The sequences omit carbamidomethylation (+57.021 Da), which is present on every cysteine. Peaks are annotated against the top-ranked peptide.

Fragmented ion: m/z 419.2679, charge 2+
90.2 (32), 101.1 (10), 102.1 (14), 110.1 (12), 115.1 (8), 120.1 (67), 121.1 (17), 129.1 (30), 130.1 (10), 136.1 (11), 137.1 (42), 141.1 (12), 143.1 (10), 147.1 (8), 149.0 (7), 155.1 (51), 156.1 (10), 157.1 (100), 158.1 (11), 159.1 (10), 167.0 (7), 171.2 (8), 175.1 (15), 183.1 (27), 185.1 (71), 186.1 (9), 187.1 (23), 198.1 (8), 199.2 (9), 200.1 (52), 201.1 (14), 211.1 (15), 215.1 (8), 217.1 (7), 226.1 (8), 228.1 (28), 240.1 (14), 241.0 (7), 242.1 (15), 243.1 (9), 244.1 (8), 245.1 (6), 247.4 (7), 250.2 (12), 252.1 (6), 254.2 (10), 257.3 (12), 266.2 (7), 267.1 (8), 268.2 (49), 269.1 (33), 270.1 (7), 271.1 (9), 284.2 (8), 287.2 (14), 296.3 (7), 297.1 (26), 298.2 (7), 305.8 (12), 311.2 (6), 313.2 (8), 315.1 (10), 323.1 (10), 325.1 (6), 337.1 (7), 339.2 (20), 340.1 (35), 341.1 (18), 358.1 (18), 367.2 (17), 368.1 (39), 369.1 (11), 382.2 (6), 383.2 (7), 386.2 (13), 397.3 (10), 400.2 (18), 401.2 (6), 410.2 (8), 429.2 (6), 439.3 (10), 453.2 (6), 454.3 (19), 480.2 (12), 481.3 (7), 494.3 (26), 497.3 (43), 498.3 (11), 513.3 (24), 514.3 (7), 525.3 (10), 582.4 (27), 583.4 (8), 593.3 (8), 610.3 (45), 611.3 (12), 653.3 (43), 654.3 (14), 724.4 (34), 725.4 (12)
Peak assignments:
* 137.1 = y1-H2O+
* 155.1 = y1+
* 157.1 = a2+
* 167.0 = b2-H2O+
* 185.1 = b2+
* 228.1 = a3+
* 250.2 = y2-H2O+
* 268.2 = y2+
* 313.2 = b4+
* 367.2 = y3+
* 410.2 = precursor-H2O++
* 453.2 = b6-H2O+
* 454.3 = y4+
* 525.3 = y5+
* 582.4 = y6+
* 583.4 = y6+ iso1
* 653.3 = y7+
* 654.3 = y7+ iso1
* 724.4 = y8+
* 725.4 = y8+ iso1
Top hit: LAAGASVLK[+8.0142]
Assignment confidence: 0.99
Modifications: a heavy SILAC label on K9
Calculated mass: 836.5211 Da
Precursor error: +0.2 ppm
Matched intensity: 33%
Bond coverage: 8 of 8
Neutral mass: 836.521 Da
Order taken from the database: none

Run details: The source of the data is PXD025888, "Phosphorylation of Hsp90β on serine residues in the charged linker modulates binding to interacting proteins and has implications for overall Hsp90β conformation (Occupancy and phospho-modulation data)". Sample species: Homo sapiens. Mass spectrometer: Orbitrap Fusion. Low-resolution MS/MS; allow 0.5 m/z on fragment masses.